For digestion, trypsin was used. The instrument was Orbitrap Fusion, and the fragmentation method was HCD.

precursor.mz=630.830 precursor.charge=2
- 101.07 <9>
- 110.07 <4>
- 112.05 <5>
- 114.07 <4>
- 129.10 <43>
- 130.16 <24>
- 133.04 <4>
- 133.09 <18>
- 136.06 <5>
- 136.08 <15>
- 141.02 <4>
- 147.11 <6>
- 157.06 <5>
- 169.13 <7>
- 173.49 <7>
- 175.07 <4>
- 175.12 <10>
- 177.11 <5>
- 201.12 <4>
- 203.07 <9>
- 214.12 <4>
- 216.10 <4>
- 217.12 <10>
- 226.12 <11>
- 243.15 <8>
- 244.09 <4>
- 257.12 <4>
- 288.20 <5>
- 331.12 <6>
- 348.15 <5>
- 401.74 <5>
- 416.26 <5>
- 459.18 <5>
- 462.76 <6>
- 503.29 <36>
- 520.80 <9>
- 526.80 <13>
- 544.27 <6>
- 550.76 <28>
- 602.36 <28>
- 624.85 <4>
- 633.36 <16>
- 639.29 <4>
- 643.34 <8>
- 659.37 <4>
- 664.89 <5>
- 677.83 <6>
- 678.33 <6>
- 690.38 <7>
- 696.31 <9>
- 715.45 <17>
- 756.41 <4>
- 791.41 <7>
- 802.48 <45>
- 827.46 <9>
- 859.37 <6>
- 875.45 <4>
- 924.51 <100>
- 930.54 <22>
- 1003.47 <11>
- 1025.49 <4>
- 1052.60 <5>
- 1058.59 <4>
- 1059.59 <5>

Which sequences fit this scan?
SDQQSLVSQLR
ID confidence: very high, 99%

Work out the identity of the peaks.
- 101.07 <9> immonium Q
- 110.07 <4> unassigned
- 112.05 <5> unassigned
- 114.07 <4> unassigned
- 129.10 <43> unassigned
- 130.16 <24> unassigned
- 133.04 <4> unassigned
- 133.09 <18> unassigned
- 136.06 <5> unassigned
- 136.08 <15> unassigned
- 141.02 <4> unassigned
- 147.11 <6> unassigned
- 157.06 <5> unassigned
- 169.13 <7> unassigned
- 173.49 <7> unassigned
- 175.07 <4> a2
- 175.12 <10> y1
- 177.11 <5> unassigned
- 201.12 <4> unassigned
- 203.07 <9> b2
- 214.12 <4> unassigned
- 216.10 <4> unassigned
- 217.12 <10> unassigned
- 226.12 <11> unassigned
- 243.15 <8> unassigned
- 244.09 <4> unassigned
- 257.12 <4> unassigned
- 288.20 <5> y2
- 331.12 <6> b3
- 348.15 <5> unassigned
- 401.74 <5> y7²⁺
- 416.26 <5> y3
- 459.18 <5> b4
- 462.76 <6> unassigned
- 503.29 <36> y4
- 520.80 <9> y9-H2O²⁺
- 526.80 <13> unassigned
- 544.27 <6> unassigned
- 550.76 <28> unassigned
- 602.36 <28> y5
- 624.85 <4> unassigned
- 633.36 <16> unassigned
- 639.29 <4> unassigned
- 643.34 <8> unassigned
- 659.37 <4> unassigned
- 664.89 <5> unassigned
- 677.83 <6> unassigned
- 678.33 <6> unassigned
- 690.38 <7> unassigned
- 696.31 <9> unassigned
- 715.45 <17> y6
- 756.41 <4> unassigned
- 791.41 <7> unassigned
- 802.48 <45> y7
- 827.46 <9> unassigned
- 859.37 <6> unassigned
- 875.45 <4> unassigned
- 924.51 <100> unassigned
- 930.54 <22> y8
- 1003.47 <11> unassigned
- 1025.49 <4> unassigned
- 1052.60 <5> unassigned
- 1058.59 <4> y9
- 1059.59 <5> unassigned

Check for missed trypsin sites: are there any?
None were missed.

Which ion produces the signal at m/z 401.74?
That's y7²⁺ at m/z 401.74, in other words the last 7 residues (SLVSQLR), charge 2+.

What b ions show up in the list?
b2, b3 and b4.